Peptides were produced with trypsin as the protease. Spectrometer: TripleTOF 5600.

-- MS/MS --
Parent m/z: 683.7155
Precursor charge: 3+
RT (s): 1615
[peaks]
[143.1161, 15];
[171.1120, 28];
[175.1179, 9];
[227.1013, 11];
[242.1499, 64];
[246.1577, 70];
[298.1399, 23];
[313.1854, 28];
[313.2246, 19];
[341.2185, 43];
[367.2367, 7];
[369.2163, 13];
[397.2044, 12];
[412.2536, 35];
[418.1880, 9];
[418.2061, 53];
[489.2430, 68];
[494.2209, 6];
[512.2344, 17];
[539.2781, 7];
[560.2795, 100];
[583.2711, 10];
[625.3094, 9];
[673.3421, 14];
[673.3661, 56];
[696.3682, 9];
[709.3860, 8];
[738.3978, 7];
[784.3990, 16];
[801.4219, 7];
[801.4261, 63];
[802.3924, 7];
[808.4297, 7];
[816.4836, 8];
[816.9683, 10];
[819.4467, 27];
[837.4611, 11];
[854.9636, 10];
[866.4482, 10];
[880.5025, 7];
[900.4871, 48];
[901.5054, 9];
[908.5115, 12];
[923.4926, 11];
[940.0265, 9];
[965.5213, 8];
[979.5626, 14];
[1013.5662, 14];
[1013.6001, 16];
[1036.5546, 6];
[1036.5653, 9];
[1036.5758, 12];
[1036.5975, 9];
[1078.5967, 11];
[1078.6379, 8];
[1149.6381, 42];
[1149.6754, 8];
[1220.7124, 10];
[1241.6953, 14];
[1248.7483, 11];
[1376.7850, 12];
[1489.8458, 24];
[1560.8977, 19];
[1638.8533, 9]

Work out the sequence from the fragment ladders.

The 3+ precursor at m/z 683.7155 corresponds to a neutral mass of 2048.125 Da.

The y-ion series, read from the C-terminus, with a start of 19.018 (water plus a proton):
y1 175.1179: +156.1001 = R
y2 246.1577: +71.0398 = A
y4 418.2061: +172.0484 = perhaps D + G (order unknown)
y5 489.2430: +71.0369 = A
y6 560.2795: +71.0365 = A
y7 673.3661: +113.0866 = L/I
y8 801.4219: +128.0558 = Q
y9 900.4871: +99.0652 = V
y10 1013.5662: +113.0791 = L/I
y12 1241.6953: +228.1291 = perhaps D + L/I, or E + V (order unknown)
End of the y ladder to MH+: 807.44 = a gap that this step does not resolve

b series, N-terminal end first, starting from the mass of a proton (1.007):
b2 171.1120: +170.1047 = perhaps A + V, or G + L/I (order unknown)
b3 242.1499: +71.0379 = A
b4 341.2185: +99.0686 = V
b5 412.2536: +71.0351 = A
b 709.3860: +297.1324 = a gap that this step does not resolve
b 923.4926: +214.1066 = perhaps D + V (order unknown)
b 1036.5653: +113.0727 = L/I
b 1149.6381: +113.0728 = L/I
b 1376.7850: +227.1469 = perhaps A + R, or K + V, or L/I + N, or Q + V (order unknown)
b 1560.8977: +184.1127 = perhaps A + L/I (order unknown)

Between the cleavages of b 709.3860 and y 1241.6953, by the precursor mass: 99.06 = V
Between the cleavages of b 923.4926 and y 1241.6953, by the precursor mass: 115.05 = D

From these steps alone: <gap 170.1047>AVA<gap 297.1324>VDLLVQLAA<gap 172.0484>AR. L is written for L/I.

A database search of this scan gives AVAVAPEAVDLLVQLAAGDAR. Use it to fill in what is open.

AV accounts for the 170.1047 gap (calc. 170.106).
PEA accounts for the 297.1324 gap (calc. 297.132).
GD accounts for the 172.0484 gap (calc. 172.048).
Peptide mass: 2048.127 Da (calculated).

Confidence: 99%
Labelled peaks: y1 175.1179, y2 246.1577, y4 418.2061, y5 489.2430, y6 560.2795, y7 673.3661, y8 801.4219, y9 900.4871, y10 1013.5662, y12 1241.6953, y16(2+) 819.4467, y17(2+) 854.9636, y19(2+) 940.0265, b2 171.1120, b3 242.1499, b4 341.2185, b5 412.2536, b8 709.3860, b10 923.4926, b11 1036.5653, b12 1149.6381, b14 1376.7850, b15 1489.8458, b16 1560.8977, y8-NH3 784.3990, a2 143.1161, a4 313.2246, int. PE 227.1013, int. APE 298.1399, int. QLA 313.1854, int. PEAVD 512.2344